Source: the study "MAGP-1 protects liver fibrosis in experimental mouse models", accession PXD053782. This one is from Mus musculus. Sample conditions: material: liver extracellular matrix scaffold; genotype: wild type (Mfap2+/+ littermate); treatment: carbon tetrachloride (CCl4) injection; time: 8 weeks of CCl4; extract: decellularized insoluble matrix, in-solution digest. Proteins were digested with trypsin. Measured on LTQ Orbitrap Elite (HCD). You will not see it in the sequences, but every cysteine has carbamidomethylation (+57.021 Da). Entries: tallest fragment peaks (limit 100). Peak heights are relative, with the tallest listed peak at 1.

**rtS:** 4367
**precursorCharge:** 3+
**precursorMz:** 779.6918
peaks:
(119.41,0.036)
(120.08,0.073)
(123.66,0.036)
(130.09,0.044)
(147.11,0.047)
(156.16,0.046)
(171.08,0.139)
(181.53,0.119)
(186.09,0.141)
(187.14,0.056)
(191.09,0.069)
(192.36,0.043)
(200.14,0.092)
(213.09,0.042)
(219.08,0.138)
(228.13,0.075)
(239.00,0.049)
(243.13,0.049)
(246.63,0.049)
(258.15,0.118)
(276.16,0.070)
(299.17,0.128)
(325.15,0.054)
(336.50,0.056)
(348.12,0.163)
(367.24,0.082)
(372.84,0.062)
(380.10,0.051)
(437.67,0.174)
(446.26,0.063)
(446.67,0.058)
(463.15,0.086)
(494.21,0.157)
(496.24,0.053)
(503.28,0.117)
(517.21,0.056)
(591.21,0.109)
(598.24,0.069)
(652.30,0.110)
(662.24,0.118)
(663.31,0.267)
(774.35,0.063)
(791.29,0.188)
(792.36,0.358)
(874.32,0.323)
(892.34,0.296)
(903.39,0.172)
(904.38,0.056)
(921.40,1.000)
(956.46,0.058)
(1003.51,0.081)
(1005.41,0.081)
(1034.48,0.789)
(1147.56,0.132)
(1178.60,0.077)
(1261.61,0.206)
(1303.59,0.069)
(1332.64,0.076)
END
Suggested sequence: M[Oxidation]AEDQAETIANLIEECGGLEK
ID confidence: 99%
Calculated mass: 2336.0512 Da
Precursor error: +1.0 ppm
Intensity explained: 75%
Backbone bonds with an ion: 18 of 20
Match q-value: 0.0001
Taxon: Mus musculus
Observed mass: 2336.054 Da
Order taken from the database: M1-A2, G18-L19
Assigned peaks:
147.11,y1
276.16,y2
446.26,y4
503.28,y5
663.31,y6
792.36,y7
921.40,y8
1034.48,y9
1147.56,y10
1261.61,y11
1332.64,y12
219.08,b2
348.12,b3
463.15,b4
591.21,b5
662.24,b6
791.29,b7
892.34,b8
1005.41,b9
1303.59,b12
130.09,y1-17
258.15,y2-18
774.35,y7-18
903.39,y8-18
904.38,y8-17
874.32,b8-18
191.09,a2
186.09,internal AN
200.14,internal NL-28
228.13,internal NL
243.13,internal IE
299.17,internal IAN